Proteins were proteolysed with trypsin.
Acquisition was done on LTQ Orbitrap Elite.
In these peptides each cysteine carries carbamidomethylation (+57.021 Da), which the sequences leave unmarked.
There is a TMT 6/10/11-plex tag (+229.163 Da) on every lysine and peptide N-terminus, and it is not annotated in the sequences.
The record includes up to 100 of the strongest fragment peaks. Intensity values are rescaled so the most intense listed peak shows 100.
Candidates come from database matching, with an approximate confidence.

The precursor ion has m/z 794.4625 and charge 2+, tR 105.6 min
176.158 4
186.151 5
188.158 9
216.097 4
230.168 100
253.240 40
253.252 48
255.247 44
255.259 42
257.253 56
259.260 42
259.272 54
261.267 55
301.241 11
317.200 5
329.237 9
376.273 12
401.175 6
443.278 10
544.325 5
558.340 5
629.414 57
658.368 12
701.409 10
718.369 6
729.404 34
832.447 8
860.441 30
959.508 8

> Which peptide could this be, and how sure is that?
VNTNAMVPGVK - almost certain

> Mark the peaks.
intact tag (230.168) | y4 (629.414) | b5 (729.404) | b6 (860.441) | y1 (376.273) | b4 (658.368) | a1 (301.241) | a5 (701.409) | b2 (443.278) | b1 (329.237) | b7 (959.508) | a6 (832.447) | internal NTNA (401.175) | b3 (544.325)